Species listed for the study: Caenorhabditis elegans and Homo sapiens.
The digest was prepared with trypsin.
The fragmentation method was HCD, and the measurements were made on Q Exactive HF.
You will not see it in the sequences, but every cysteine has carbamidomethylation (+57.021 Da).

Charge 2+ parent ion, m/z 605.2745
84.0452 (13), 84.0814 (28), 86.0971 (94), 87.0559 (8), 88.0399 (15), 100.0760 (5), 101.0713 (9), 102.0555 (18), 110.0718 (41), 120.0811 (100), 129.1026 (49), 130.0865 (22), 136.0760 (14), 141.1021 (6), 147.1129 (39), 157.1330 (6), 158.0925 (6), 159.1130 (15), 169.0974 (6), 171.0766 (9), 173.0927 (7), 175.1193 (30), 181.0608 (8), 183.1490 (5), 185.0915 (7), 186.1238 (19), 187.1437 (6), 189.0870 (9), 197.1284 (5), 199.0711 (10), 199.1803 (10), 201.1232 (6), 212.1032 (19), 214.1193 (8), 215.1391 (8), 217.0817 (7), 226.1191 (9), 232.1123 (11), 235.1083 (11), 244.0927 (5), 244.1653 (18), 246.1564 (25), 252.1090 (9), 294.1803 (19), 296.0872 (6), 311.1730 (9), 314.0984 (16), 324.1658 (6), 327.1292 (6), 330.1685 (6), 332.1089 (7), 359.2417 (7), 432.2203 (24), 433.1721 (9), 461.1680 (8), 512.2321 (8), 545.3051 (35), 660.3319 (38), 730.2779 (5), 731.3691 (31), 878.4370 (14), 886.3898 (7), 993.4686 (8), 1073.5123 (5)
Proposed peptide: ESDFADLGEAR, 99%
PTMs: none; Formula: C50H76N14O21; Calculated mass: 1208.5309 Da; Precursor mass error: +2.9 ppm; Intensity explained: 49%; Bonds covered: 8 of 10; Precursor neutral mass: 1208.534 Da; Residues whose order the peaks leave open: E1-S2, G8-E9
Ion assignments:
84.0452	immonium E-H2O
86.0971	immonium L/I
88.0399	immonium D
102.0555	a(1)
120.0811	immonium F
158.0925	y(1)-NH3
175.1193	y(1)
189.0870	a(2)
199.0711	b(2)-H2O
217.0817	b(2)
246.1564	y(2)
314.0984	b(3)-H2O
332.1089	b(3)
432.2203	y(4)
461.1680	b(4)-H2O
545.3051	y(5)
660.3319	y(6)
731.3691	y(7)
878.4370	y(8)
993.4686	y(9)